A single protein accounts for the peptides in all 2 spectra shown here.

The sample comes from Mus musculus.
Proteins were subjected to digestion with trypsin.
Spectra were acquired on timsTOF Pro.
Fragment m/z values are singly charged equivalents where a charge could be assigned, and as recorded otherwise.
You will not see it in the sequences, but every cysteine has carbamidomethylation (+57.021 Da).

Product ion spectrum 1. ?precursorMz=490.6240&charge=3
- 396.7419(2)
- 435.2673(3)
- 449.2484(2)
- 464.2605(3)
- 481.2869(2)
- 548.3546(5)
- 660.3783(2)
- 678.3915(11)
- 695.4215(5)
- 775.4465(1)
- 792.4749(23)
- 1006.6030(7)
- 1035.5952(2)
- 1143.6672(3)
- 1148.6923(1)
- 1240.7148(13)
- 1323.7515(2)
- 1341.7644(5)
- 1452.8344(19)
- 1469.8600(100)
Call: KTPHK(+86.04)PFLLFR - probable, 90%
Matched peaks:
- y3, 435.2673
- y4, 548.3546
- y5, 695.4215
- y6, 792.4749
- y6^2+, 396.7419
- y7, 1006.6030
- y8, 1143.6672
- y9, 1240.7148
- y10, 1341.7644
- b4, 464.2605
- b5, 678.3915
- b6, 775.4465
- b8, 1035.5952
- y10-H2O, 1323.7515
- b5-H2O, 660.3783
- precursor, 1469.8600
- PHK(+86.04) internal, 449.2484

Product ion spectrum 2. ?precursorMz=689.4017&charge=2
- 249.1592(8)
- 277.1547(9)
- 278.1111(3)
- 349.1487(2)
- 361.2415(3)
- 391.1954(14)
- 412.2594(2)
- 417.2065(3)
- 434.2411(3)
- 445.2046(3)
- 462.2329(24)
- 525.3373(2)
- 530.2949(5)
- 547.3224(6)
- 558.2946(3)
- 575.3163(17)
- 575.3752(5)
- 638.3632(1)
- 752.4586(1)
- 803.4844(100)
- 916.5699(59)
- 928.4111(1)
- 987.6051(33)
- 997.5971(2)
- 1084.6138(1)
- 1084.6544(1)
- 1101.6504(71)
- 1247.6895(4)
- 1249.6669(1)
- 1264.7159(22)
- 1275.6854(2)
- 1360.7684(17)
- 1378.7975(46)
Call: IYNAIIDK(+86.04)TLK - probable, 90%
Matched peaks:
- y3, 361.2415
- y4, 575.3752
- y6, 803.4844
- y7, 916.5699
- y8, 987.6051
- y9, 1101.6504
- y10, 1264.7159
- b2, 277.1547
- b3, 391.1954
- b4, 462.2329
- b5, 575.3163
- y9-NH3, 1084.6138
- y10-NH3, 1247.6895
- b4-NH3, 445.2046
- b5-NH3, 558.2946
- a2, 249.1592
- a4, 434.2411
- a5, 547.3224
- YN internal, 278.1111
- YNA internal, 349.1487

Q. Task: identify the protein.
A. Long-chain fatty acid transport protein 2 (Slc27a2, O35488).

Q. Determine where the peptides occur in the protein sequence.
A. KTPHKPFLLFR (65-75), IYNAIIDKTLK (609-619).

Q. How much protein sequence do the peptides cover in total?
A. Coverage = 22/620 residues = 4%.